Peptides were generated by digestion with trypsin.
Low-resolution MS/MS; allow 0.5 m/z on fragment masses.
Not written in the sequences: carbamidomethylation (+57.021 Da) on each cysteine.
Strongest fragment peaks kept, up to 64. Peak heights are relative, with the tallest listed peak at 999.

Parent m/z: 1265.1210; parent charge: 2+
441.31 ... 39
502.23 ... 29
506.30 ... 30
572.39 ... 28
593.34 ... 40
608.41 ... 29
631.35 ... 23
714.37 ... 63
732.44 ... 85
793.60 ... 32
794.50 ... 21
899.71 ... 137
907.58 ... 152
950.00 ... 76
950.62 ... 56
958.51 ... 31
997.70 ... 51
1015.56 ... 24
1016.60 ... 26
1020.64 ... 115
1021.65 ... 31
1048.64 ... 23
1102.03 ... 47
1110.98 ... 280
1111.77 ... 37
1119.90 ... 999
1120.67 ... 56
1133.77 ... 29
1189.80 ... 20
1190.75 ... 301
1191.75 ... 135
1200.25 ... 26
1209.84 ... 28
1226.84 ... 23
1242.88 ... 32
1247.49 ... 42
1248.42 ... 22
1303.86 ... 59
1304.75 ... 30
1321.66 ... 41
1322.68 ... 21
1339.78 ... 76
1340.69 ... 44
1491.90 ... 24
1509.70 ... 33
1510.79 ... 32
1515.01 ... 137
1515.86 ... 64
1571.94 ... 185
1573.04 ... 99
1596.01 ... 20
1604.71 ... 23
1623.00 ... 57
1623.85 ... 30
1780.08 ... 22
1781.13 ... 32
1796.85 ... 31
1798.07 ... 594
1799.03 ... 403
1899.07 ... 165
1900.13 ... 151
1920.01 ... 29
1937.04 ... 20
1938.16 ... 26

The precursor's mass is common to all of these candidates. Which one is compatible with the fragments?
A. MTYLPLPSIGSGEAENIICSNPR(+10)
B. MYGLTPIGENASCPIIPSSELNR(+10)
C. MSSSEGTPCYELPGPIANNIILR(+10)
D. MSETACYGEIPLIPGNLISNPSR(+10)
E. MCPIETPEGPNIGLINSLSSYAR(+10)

Pick E, MCPIETPEGPNIGLINSLSSYAR(+10).

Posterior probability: 90%
Could also be: MCPLETPEGPNIGLINSLSSYAR(+10) [5%]
Fragment annotation (top candidate): 502.23 b4 | 506.30 y4 | 593.34 y5 | 631.35 b5 | 714.37 b6-H2O | 732.44 b6 | 793.60 y7 | 794.50 y7 13C | 899.71 y17²⁺ | 907.58 y8 | 958.51 b8 | 1015.56 b9 | 1020.64 y9 | 1021.65 y9 13C | 1110.98 y21-H2O²⁺ | 1119.90 y21²⁺ | 1133.77 y10 | 1190.75 y11 | 1191.75 y11 13C | 1303.86 y12 | 1304.75 y12 13C | 1321.66 b12-H2O | 1339.78 b12 | 1340.69 b12 13C | 1491.90 b14-H2O | 1509.70 b14 | 1510.79 b14 13C | 1515.01 y14 | 1515.86 y14 13C | 1571.94 y15 | 1573.04 y15 13C | 1623.00 b15 | 1623.85 b15 13C | 1780.08 y17-H2O | 1781.13 y17-NH3 | 1798.07 y17 | 1799.03 y17 13C | 1899.07 y18 | 1900.13 y18 13C | 1920.01 b18-NH3 | 1937.04 b18 | 1938.16 b18 13C